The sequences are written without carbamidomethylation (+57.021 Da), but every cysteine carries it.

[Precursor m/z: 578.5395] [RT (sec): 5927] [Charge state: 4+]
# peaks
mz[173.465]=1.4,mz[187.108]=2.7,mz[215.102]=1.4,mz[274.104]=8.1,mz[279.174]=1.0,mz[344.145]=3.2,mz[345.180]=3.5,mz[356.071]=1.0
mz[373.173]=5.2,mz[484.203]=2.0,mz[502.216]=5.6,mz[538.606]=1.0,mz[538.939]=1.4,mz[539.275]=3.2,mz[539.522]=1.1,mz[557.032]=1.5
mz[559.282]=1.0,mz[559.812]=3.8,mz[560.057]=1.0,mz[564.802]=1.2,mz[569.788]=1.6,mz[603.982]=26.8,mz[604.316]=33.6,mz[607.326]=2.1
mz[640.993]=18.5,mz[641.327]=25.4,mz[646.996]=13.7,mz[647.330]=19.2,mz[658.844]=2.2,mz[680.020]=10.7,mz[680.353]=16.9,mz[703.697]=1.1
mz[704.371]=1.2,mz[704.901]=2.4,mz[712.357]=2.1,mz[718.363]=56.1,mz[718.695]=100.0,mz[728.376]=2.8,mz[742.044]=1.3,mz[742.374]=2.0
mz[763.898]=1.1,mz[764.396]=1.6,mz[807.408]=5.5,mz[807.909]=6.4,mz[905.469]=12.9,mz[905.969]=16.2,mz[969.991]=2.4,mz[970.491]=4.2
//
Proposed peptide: SADVEPVSASAAHILGEVCRDK (confidence 90%)
PTMs: only the fixed ones
Chemical formula: C96H159N29O35S
Calculated mass: 2310.1274 Da
Precursor mass error: +0.6 ppm
Backbone bonds with an ion: 8 of 21
Species: Mus musculus
Observed mass: 2310.129 Da
Stretches of unproven order: P6-V7, S10-K22
Annotation: 274.104 = b3, 344.145 = int DVE, 345.180 = a4, 373.173 = b4, 484.203 = b5-H2O, 502.216 = b5, 538.606 = y15^3, 538.939 = y15^3 13C, 603.982 = y17^3, 604.316 = y17^3 13C, 646.996 = y18^3, 647.330 = y18^3 13C, 680.020 = y19^3, 680.353 = y19^3 13C, 718.363 = y20^3, 718.695 = y20^3 13C, 728.376 = y13^2, 742.044 = y21^3, 742.374 = y21^3 13C, 763.898 = y14^2, 764.396 = y14^2 13C, 807.408 = y15^2, 807.909 = y15^2 13C, 905.469 = y17^2, 905.969 = y17^2 13C, 969.991 = y18^2, 970.491 = y18^2 13C

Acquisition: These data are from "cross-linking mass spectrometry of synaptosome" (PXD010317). Organism: Mus musculus. Proteins were subjected to digestion with trypsin. MS2 spectra: CID, acquired on LTQ Orbitrap Elite.